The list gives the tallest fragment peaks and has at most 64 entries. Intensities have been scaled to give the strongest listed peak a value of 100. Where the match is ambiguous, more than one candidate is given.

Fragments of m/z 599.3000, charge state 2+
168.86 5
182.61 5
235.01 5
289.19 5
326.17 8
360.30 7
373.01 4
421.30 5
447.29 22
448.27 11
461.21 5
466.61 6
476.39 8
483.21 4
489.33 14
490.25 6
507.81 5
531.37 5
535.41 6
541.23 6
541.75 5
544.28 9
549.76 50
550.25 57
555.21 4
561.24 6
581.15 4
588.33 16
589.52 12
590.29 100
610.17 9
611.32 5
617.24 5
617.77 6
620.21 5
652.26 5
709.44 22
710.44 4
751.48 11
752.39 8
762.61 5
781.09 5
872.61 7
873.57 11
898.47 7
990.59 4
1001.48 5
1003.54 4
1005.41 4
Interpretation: VPEYVYSANR
Probability: 99%
Modifications: none | Chemical formula: C54H80N14O17 | Calculated mass: 1196.5826 Da | Precursor mass error: +2.4 ppm | Cleavages seen: 8 of 9 | Neutral mass: 1196.585 Da | Residues whose order the peaks leave open: N9-R10
Interpreted peaks: 289.19 is y2; 326.17 is b3; 360.30 is y3; 447.29 is y4; 461.21 is a4; 489.33 is b4; 490.25 is b4 isotope; 550.25 is y9++; 588.33 is b5; 590.29 is precursor-H2O++; 610.17 is y5; 709.44 is y6; 710.44 is y6 isotope; 751.48 is b6; 872.61 is y7; 1001.48 is y8

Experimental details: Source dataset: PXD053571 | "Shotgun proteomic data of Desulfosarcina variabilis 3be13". The sample derives from Desulfosarcina variabilis str. Montpellier. Sample details: strain: 3be13; material: cell pellet. Digestion of the proteins employed trypsin. Note that the instrument was Bruker Daltonics amaZon series. The fragment scans are low resolution (about ±0.5 m/z).